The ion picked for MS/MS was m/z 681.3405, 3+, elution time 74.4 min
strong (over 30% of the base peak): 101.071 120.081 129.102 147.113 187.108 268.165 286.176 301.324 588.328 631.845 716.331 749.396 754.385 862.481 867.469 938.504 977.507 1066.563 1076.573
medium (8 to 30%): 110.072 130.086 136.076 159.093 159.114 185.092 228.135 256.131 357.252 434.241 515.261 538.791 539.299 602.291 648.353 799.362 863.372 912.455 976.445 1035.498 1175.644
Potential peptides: {"[Acetyl]-AAAVRQDLAQLM[Oxidation]NSSGSHK": 0.99}
Modified residues: acetylation on the N-terminus and oxidation on M12; Monoisotopic mass: 2041.0011 Da; Share of listed intensity explained: 47%; Source protein: COP9 signalosome complex subunit 4 (Cops4, O88544); Residues: 2-20
Matched peaks: {"147.113": "y1 +K", "515.261": "y5", "602.291": "y6 +S", "716.331": "y7 +N", "863.372": "y8 +M[Oxidation]", "976.445": "y9 +L", "185.092": "b2 +[Acetyl]-AA", "256.131": "b3 +A", "754.385": "b7", "867.469": "b8 +L", "434.241": "b8^2", "938.504": "b9 +A", "1066.563": "b10 +Q", "129.102": "y1-H2O", "130.086": "y1-NH3", "912.455": "y9-CH4SO", "228.135": "a3", "101.071": "imm(Q)", "110.072": "imm(H)"}

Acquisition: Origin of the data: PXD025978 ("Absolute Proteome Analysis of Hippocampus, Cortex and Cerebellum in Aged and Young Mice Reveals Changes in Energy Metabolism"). Sample: Mus musculus. The sample: strain: C57BL/10J; extract: SDS lysate, MED FASP LysC and trypsin digest. For digestion, trypsin was used. Spectra from Q Exactive HF, fragmentation method HCD.